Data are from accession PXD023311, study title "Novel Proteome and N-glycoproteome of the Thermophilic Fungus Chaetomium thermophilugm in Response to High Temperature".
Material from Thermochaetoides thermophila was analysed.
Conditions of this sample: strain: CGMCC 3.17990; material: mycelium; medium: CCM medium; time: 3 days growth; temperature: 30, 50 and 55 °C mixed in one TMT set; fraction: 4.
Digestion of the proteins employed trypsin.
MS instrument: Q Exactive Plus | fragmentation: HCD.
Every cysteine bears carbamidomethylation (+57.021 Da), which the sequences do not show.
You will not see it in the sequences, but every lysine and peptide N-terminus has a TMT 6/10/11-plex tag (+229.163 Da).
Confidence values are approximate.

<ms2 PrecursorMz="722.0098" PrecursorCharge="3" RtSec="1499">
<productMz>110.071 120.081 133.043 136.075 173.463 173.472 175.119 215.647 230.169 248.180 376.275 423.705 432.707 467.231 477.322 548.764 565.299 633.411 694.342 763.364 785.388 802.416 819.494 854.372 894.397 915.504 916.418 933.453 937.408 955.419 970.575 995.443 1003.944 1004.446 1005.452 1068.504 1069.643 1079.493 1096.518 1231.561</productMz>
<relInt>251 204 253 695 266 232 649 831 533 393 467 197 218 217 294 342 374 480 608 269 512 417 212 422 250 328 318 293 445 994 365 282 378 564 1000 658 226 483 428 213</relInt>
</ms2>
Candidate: FGMECTIYMGAEDVRR
Estimated probability: 0.99
Mods: only the fixed ones | Error: -1.8 ppm | Bonds covered: 10 of 15 | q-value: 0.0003 | From protein: Tryptophan synthase (CTHT_0000630, G0RYU7) | Location: 427-442 | Organism: Chaetomium thermophilum | Precursor neutral mass: 2163.008 Da
Matched peaks: 120.08 [imm F]; 133.04 [imm C(cam)]; 136.08 [imm Y]; 175.12 [y1]; 215.65 [y3^2]; 230.17 [tag ion]; 467.23 [y8^2]; 548.76 [y9^2]; 565.30 [b3]; 694.34 [b4]; 785.39 [y7-NH3]; 802.42 [y7]; 854.37 [b5]; 894.40 [y15^2]; 933.45 [y8]; 937.41 [b6-H2O]; 955.42 [b6]; 1068.50 [b7]; 1079.49 [y9-NH3]; 1096.52 [y9]; 1231.56 [b8]